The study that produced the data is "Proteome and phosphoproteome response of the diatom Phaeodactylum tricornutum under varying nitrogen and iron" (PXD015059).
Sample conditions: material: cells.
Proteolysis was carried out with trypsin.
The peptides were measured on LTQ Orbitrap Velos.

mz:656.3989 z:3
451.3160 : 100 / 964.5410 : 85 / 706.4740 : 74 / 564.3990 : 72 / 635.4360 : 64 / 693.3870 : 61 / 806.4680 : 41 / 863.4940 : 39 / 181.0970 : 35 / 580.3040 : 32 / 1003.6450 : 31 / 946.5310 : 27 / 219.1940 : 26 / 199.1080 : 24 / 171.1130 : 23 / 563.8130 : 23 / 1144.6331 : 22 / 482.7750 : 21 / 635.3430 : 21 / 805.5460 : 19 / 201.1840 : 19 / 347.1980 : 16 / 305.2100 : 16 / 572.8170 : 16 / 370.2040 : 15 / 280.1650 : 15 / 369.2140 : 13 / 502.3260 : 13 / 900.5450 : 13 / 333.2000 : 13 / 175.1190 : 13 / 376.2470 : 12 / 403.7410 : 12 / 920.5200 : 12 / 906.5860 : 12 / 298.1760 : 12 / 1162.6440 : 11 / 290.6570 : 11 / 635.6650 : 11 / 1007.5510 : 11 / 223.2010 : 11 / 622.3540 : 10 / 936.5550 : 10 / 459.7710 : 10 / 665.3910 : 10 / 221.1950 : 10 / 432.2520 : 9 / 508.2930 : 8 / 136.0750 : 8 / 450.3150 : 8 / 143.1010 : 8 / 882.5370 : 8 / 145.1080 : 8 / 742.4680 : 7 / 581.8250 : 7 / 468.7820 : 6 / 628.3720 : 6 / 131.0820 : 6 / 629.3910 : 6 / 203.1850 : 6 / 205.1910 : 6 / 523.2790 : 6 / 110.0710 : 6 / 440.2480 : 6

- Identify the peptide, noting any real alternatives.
  1) [+304.2054]-AM[+15.9949]GLLGTPTVAALK[+304.2054] (confidence 0.99)

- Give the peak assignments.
  * 451.3160 = y1
* 964.5410 = b7
* 706.4740 = y4
* 564.3990 = y2
* 635.4360 = y3
* 693.3870 = b4
* 806.4680 = b5
* 863.4940 = b6
* 181.0970 = int(TP-H2O)
* 580.3040 = b3
* 1003.6450 = y7
* 946.5310 = b7-H2O
* 199.1080 = int(TP)
* 171.1130 = int(GL)
* 1144.6331 = b9-H2O
* 805.5460 = y5
* 305.2100 = tag ion
* 280.1650 = int(PTV-H2O)
* 369.2140 = int(LGTP)
* 502.3260 = y7^2
* 900.5450 = b7-CH4SO
* 376.2470 = b1
* 906.5860 = y6
* 298.1760 = int(PTV)
* 1162.6440 = b9
* 665.3910 = a4
* 742.4680 = b5-CH4SO
* 629.3910 = y10-NH3^2
* 523.2790 = b2
* 440.2480 = int(PTVAA)

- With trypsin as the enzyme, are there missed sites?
  Missed sites: 0.